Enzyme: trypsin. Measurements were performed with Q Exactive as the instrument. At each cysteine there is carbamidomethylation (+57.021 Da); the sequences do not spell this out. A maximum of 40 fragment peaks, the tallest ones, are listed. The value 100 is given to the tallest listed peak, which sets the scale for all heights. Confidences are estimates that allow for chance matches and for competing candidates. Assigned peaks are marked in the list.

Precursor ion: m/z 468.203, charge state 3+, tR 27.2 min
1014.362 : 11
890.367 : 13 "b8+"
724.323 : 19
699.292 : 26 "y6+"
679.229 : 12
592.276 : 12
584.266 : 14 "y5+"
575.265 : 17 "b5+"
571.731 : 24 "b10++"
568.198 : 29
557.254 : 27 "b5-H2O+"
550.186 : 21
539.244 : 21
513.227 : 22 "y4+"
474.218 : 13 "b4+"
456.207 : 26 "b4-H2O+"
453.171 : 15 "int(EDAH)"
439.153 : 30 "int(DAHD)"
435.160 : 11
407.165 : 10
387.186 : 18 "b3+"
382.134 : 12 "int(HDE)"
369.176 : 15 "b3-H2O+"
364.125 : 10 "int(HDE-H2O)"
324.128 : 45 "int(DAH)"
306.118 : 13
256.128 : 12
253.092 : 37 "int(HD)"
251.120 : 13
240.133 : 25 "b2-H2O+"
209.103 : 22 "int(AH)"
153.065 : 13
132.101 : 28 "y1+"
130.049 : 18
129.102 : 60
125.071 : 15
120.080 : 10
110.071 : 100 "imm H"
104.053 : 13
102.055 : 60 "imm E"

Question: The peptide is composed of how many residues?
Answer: Number of residues: 12.

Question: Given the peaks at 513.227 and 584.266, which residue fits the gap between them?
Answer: It works out to 71.039, which fits alanine (A) (residue mass 71.037).

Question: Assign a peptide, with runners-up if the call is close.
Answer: KEESTEDAHDEL
Match confidence: 99%
Runners-up: n/a

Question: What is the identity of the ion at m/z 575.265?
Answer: m/z 575.265, ion b5+, the first 5 residues (KEEST), charge 1+.